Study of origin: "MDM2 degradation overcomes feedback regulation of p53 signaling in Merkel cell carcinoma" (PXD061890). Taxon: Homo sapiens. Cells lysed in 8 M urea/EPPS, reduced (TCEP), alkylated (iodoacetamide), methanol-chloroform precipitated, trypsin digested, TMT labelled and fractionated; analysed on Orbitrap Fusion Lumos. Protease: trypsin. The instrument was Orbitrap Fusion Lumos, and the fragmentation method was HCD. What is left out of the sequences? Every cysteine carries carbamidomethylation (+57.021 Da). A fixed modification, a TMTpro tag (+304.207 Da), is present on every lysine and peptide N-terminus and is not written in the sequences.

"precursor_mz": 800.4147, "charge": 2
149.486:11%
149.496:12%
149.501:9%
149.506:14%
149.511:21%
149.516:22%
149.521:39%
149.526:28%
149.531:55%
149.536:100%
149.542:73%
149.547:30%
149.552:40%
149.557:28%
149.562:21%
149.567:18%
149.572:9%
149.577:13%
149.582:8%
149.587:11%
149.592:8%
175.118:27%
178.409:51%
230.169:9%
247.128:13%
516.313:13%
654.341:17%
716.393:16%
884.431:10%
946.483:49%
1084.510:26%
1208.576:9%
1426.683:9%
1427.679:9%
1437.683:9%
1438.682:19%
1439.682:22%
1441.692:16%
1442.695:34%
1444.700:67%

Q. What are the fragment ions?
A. 946.483 y(8) | 175.118 y(1) | 1084.510 b(7) | 654.341 b(3) | 716.393 y(6) | 516.313 y(4) | 884.431 b(5) | 1208.576 y(10)

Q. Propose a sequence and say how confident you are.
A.
1. SFDTEAEVLER 0.99